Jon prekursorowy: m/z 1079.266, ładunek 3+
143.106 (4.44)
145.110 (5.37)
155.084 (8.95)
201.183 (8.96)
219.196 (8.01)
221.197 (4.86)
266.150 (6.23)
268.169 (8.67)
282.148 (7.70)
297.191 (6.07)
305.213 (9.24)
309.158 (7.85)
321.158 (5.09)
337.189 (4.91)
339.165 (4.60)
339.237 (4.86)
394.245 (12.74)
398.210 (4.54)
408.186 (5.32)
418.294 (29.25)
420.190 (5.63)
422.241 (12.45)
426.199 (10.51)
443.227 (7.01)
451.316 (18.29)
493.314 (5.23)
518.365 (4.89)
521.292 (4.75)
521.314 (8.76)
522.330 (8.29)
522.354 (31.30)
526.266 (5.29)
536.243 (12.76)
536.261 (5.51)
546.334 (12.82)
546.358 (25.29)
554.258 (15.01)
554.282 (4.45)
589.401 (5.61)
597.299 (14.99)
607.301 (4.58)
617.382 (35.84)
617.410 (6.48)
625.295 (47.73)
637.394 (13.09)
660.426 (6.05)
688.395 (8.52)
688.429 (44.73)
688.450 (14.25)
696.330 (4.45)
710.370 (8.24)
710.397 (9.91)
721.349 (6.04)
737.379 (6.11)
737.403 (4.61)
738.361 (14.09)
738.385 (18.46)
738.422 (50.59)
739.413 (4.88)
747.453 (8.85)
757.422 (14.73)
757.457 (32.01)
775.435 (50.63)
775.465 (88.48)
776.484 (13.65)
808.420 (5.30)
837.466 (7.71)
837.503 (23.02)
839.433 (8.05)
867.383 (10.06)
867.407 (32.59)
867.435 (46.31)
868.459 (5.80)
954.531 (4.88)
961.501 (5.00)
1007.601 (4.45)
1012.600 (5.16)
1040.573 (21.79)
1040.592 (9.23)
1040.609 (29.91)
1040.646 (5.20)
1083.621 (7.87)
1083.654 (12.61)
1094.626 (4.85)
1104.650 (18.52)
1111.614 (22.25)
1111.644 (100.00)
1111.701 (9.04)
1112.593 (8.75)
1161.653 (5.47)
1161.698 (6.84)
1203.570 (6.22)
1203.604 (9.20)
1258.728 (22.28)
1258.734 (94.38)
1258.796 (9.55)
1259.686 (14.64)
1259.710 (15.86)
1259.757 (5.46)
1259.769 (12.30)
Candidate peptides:
  (itraq8)-LQAASPPAAPPSGSQALEPGPGLVTDAK(itraq8) [firm]
Modifications: an iTRAQ 8-plex tag on the N-terminus and an iTRAQ 8-plex tag on K28
Formula: C129[13C]14H235N37[15N]2O45
Theoretical neutral mass: 3234.7710 Da
Intensity explained: 44%
Bond coverage: 16 of 27
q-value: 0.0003
Source protein: cAMP-dependent protein kinase type II-alpha regulatory subunit (PRKAR2A, A0ABI8AAM4)
Position in protein: 45-72
Species: Felis catus
Order not fixed by the main ion series: P6-A8, P10-E18, G22-L23
Fragment matches: 266.150 internal-PPA, 305.213 tag ion, 309.158 internal-PGPG, 337.189 internal-PPAA, 339.165 internal-PPSG, 418.294 b1, 422.241 internal-PGPGL, 426.199 internal-PPSGS, 451.316 y1, 518.365 a2, 522.354 y2, 546.358 b2, 554.258 internal-PPSGSQ, 589.401 a3, 617.382 b3, 637.394 y3, 688.429 b4, 738.422 y4, 757.457 b5-H2O, 775.465 b5, 837.503 y5, 1007.601 y7, 1040.609 b8, 1094.626 b9-NH3, 1104.650 y8, 1111.644 b9, 1161.698 y9, 1258.728 y10

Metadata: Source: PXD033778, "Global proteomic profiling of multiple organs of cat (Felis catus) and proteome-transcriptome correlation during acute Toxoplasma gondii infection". Sample organism: Felis catus. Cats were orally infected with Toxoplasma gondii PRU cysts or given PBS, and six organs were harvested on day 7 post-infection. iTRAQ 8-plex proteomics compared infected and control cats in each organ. Enzymatic digestion was performed using trypsin. The experiment used TripleTOF 5600 as its mass spectrometer.